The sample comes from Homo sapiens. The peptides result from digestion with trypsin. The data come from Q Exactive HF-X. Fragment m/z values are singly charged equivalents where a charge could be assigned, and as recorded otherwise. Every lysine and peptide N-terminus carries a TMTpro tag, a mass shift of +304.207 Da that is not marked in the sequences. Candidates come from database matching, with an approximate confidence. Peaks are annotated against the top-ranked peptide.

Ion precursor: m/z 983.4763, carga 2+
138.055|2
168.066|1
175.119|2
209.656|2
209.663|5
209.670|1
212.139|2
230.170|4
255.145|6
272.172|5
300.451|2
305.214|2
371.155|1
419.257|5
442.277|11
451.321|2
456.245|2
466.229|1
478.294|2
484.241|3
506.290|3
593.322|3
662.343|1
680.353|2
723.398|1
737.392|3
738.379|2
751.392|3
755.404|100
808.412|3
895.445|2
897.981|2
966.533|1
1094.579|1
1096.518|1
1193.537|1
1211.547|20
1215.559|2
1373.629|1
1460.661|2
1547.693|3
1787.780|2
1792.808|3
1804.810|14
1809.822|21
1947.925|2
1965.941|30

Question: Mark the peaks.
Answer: 175.119 y1; 272.172 y2; 442.277 y4; 755.404 y7; 1215.559 y13; 1373.629 y15; 1460.661 y16; 1547.693 y17; 419.257 b1; 506.290 b2; 593.322 b3; 680.353 b4; 751.392 b5; 808.412 b6; 895.445 b7; 1096.518 b10; 1211.547 b11; 255.145 y2-NH3; 737.392 y7-H2O; 738.379 y7-NH3; 662.343 b4-H2O; 1193.537 b11-H2O; 478.294 a2; 723.398 a5; 1965.941 prec; 371.155 PSEG internal; 484.241 PSEGL internal; 305.214 intact tag

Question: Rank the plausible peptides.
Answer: NSSSAGSGSGDPSEGLPR, probability 0.99

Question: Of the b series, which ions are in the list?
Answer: b1, b2, b3, b4, b5, b6, b7, b10 and b11.